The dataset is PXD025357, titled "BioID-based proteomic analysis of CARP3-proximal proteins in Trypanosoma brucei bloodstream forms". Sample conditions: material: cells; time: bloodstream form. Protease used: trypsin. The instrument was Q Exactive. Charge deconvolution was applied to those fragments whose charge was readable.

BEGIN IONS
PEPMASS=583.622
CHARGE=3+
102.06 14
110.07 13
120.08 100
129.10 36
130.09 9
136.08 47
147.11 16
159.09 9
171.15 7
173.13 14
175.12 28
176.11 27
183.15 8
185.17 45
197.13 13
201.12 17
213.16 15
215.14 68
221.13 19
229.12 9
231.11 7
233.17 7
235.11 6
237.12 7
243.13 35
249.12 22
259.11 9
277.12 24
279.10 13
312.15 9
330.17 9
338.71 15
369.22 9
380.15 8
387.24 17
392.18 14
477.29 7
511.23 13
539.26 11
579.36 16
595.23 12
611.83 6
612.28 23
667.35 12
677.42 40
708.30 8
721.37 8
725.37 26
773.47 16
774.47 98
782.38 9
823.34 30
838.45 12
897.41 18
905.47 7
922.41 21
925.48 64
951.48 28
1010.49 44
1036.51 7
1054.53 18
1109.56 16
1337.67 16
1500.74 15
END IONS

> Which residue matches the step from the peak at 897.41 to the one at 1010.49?
Gap 113.08: leucine or isoleucine (L/I), residue mass 113.08.

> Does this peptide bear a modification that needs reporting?
Nope.

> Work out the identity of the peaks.
175.12 is y1 +R | 539.26 is y4 +YSN | 667.35 is y5 +K | 782.38 is y6 +D | 897.41 is y7 +D | 1010.49 is y8 +L | 1109.56 is y9 +V | 611.83 is y10(2+) +L | 1337.67 is y11 +D | 1500.74 is y12 +Y | 249.12 is b2 +FT | 231.11 is b2-18 | 221.13 is a2 | 380.15 is TYD internal | 392.18 is YDL internal | 120.08 is imm. F | 136.08 is imm. Y

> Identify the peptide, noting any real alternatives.
- FTYDLVLDDKYSNR: 0.99

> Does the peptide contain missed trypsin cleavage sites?
Missed after K10; count 1.

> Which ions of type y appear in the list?
y1, y4, y5, y6, y7, y8, y9, y10, y11 and y12.